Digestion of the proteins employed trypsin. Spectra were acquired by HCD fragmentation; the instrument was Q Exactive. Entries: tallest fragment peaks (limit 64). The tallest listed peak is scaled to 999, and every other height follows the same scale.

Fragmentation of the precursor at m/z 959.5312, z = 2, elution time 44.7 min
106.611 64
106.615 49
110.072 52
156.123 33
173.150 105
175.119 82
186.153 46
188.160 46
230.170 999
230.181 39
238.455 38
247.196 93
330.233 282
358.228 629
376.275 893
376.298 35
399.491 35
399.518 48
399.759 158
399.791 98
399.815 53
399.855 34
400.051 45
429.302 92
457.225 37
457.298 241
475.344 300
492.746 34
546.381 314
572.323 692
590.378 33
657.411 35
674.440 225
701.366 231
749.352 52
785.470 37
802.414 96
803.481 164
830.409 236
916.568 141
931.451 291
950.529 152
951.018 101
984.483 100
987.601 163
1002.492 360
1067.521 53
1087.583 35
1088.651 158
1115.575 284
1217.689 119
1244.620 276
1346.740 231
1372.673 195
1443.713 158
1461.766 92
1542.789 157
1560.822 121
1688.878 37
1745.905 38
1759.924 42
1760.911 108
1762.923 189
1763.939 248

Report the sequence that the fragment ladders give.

The 2+ precursor ion, m/z 959.5312, has neutral mass 1917.048 Da.

y series read C-terminus first; origin at water plus a proton (19.018):
y1 376.275: +357.257 = K(+229.16)
y2 475.344: +99.069 = V
y3 546.381: +71.037 = A
y4 674.440: +128.059 = Q
y5 803.481: +129.041 = E
y6 916.568: +113.087 = L/I
y7 987.601: +71.033 = A
y8 1088.651: +101.050 = T
y9 1217.689: +129.038 = E
y10 1346.740: +129.051 = E
y11 1461.766: +115.026 = D
y12 1560.822: +99.056 = V
Gap from the last y ion to MH+: 357.23 = Q with the terminal +229.16

From the N-terminus, the b series, with one proton (1.007) as its origin:
b1 358.228: +357.221 = Q with the terminal +229.16
b2 457.298: +99.070 = V
b3 572.323: +115.025 = D
b4 701.366: +129.043 = E
b5 830.409: +129.043 = E
b6 931.451: +101.042 = T
b7 1002.492: +71.041 = A
b8 1115.575: +113.083 = L/I
b9 1244.620: +129.045 = E
b10 1372.673: +128.053 = Q
b11 1443.713: +71.040 = A
b12 1542.789: +99.076 = V
From: last b ion; to: whole peptide (MH+ - H2O); difference: 357.26 = K(+229.16)

Match = (tmt)-QVDEETALEQAVK(tmt), mass (calc.) = 1917.046 Da. The steps do not tell L from I, so the letters chosen there are not shown by the ladders.

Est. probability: 0.99
Peak labels: intact tag = 230.17 | y_1 = 376.28 | b_3 = 572.32 | b_1 = 358.23 | b_7 = 1002.49 | y_3 = 546.38 | y_2 = 475.34 | b_6 = 931.45 | b_8 = 1115.58 | a_1 = 330.23 | b_9 = 1244.62 | b_2 = 457.30 | b_5 = 830.41 | b_4 = 701.37 | y_10 = 1346.74 | y_4 = 674.44 | b_10 = 1372.67 | y_5 = 803.48 | y_7 = 987.60 | y_8 = 1088.65 | b_11 = 1443.71 | b_12 = 1542.79 | parent-H2O++ = 950.53 | y_6 = 916.57 | y_12 = 1560.82 | y_9 = 1217.69 | parent-NH3++ = 951.02 | b_7-H2O = 984.48 | a_5 = 802.41 | a_2 = 429.30 | y_11 = 1461.77 | y_5-H2O = 785.47 | y_4-NH3 = 657.41 | a_8 = 1087.58